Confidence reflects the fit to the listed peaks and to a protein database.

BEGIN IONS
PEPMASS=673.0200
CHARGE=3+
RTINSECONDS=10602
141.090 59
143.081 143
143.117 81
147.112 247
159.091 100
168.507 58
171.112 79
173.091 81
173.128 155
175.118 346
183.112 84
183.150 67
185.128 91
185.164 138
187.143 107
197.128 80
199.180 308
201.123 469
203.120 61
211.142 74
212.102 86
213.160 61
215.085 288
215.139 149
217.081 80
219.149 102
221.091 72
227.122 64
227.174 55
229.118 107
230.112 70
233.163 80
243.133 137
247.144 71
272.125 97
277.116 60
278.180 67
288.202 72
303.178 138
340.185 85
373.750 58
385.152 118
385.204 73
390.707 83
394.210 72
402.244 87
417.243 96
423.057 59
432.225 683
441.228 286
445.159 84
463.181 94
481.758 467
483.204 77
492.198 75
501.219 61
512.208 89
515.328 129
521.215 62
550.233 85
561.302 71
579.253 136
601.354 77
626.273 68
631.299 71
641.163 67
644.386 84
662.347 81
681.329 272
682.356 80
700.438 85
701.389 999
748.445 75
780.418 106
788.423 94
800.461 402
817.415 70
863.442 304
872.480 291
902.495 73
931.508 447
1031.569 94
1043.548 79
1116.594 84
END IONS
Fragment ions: {"y1+": 175.118, "y3+": 303.178, "y4+": 402.244, "y5+": 515.328, "y7+": 701.389, "y8+": 800.461, "y9+": 931.508}
Proposed sequence: [Acetyl]-MM[Oxidation]AIAPNVTVMVGELVGAR [0.50]; [Acetyl]-M[Oxidation]MAIAPNVTVMVGELVGAR [0.35]
The doubt is over which residue is modified.
Source protein: Nucleolar protein 58 (NOP58, Q9Y2X3); Protein positions: 279-297; Organism: Homo sapiens

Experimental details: Biological source: Homo sapiens. The peptides result from digestion with trypsin. The method of fragmentation was HCD.